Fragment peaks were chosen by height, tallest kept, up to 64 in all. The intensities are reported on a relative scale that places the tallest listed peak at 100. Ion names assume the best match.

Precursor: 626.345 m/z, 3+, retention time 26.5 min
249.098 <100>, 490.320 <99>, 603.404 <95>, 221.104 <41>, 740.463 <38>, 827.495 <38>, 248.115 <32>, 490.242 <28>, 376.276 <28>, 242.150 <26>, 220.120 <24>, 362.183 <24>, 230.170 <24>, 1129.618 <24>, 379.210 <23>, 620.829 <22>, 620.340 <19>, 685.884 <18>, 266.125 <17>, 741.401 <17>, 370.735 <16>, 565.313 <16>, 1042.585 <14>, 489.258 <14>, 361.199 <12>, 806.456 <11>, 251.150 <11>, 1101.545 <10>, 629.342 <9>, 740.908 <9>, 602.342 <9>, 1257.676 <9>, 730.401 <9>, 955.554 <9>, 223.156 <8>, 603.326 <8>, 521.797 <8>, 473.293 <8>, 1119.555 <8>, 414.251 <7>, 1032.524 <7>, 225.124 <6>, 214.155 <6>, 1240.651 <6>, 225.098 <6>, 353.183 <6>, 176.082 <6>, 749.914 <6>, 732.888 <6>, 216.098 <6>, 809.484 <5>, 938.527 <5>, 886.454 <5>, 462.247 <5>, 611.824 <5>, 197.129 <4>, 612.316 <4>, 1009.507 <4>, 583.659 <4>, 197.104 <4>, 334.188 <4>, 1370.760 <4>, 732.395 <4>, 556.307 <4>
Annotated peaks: 197.104 = int. SH-CO, 214.155 = int. LQ-CO, 216.098 = int. QS, 223.156 = int. HL-CO, 225.098 = int. SH, 230.170 = tag ion, 242.150 = int. LQ, 248.115 = b2-H2O, 249.098 = b2-NH3, 251.150 = int. HL, 266.125 = b2, 361.199 = b3-H2O, 362.183 = b3-NH3, 370.735 = y4++, 376.276 = y1, 379.210 = b3, 414.251 = y5++, 473.293 = y2-NH3, 489.258 = b4-H2O, 490.242 = b4-NH3, 490.320 = y2, 521.797 = y7++, 556.307 = y8-H2O++, 565.313 = y8++, 583.659 = y13+++, 602.342 = b5-H2O, 603.326 = b5-NH3, 603.404 = y3, 620.829 = y9-NH3++, 629.342 = y9++, 685.884 = y10++, 730.401 = b6-H2O, 740.463 = y4, 740.908 = y11-H2O++, 741.401 = y11-NH3++, 749.914 = y11++, 806.456 = y12++, 809.484 = y5-H2O, 827.495 = y5, 938.527 = y6-NH3, 955.554 = y6, 1032.524 = b9-H2O, 1042.585 = y7, 1119.555 = b10-H2O, 1129.618 = y8, 1240.651 = y9-NH3, 1257.676 = y9, 1370.760 = y10
Likeliest peptide: QHLQIQSSQSHLNK(tmt)
Estimated probability: 99%
Not ruled out: none close
Chemical formula: C77[13C]4H134N25[15N]O25
Monoisotopic mass: 1876.0118 Da
Bond coverage: 13 of 13
From protein: Glycine N-acyltransferase (Glyat, Q91XE0)
Neutral mass: 1876.013 Da

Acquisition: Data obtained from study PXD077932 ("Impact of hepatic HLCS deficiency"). The biological material was derived from Mus musculus. Sample conditions: run type: fraction series; material: liver; genotype: Hlcs floxed; time: 24 h fasted; tmt mix: eGFP-injected control and iCre-injected Hlcs liver knockout; fraction: 19. Protease used: trypsin. Precursors were fragmented using HCD; instrument: Orbitrap Fusion Lumos.